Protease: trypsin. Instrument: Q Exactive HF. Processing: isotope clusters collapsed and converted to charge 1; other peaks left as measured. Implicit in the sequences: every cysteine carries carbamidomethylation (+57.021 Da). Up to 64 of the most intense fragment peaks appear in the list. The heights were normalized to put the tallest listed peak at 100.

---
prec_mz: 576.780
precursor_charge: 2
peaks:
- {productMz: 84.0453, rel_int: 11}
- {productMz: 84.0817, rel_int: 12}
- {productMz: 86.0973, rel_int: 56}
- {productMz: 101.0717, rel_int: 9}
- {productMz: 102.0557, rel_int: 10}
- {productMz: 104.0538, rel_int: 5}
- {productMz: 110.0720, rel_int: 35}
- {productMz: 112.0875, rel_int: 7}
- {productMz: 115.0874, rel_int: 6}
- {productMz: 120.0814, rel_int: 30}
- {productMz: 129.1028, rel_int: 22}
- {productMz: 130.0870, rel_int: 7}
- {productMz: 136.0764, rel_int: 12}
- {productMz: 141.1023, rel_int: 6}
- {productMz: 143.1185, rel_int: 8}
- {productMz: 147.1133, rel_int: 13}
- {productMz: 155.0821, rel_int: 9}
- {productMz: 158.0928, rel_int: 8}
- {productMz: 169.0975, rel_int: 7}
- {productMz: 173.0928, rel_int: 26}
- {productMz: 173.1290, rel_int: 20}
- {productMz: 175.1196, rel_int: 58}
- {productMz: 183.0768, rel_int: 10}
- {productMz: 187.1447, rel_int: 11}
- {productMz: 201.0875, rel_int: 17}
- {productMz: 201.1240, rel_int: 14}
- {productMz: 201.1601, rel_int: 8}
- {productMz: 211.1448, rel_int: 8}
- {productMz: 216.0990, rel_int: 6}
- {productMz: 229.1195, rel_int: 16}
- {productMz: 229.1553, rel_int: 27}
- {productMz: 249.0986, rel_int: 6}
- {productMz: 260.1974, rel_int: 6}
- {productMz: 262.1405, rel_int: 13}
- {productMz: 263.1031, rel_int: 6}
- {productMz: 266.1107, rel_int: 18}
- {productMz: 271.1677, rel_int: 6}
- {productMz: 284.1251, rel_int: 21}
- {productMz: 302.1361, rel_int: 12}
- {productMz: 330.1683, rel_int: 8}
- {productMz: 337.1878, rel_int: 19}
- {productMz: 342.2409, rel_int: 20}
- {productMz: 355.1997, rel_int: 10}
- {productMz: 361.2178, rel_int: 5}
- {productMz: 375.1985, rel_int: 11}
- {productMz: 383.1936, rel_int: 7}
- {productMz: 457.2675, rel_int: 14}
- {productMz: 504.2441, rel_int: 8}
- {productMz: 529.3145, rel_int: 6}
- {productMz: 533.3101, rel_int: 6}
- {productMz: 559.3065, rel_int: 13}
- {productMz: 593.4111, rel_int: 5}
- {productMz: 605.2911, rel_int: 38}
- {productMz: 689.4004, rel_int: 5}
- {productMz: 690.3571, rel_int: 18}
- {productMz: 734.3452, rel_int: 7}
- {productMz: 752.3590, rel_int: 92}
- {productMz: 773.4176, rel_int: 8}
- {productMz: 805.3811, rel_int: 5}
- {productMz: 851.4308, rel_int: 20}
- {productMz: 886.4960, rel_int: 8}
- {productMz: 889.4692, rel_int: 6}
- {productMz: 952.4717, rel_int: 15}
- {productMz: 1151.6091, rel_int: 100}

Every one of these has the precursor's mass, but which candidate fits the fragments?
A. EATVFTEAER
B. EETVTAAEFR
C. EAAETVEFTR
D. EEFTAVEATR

Which one? A, EATVFTEAER.

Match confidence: 0.99
Ion assignments: imm E-H2O (84.05), a1 (102.06), imm R-NH3 (112.09), imm F (120.08), y1-NH3 (158.09), a2 (173.09), y1 (175.12), b2-H2O (183.08), b2 (201.09), b3-H2O (284.13), b3 (302.14), y3 (375.20), b4-H2O (383.19), y4 (504.24), y5 (605.29), y6-H2O (734.35), y6 (752.36), y7 (851.43), y8 (952.47)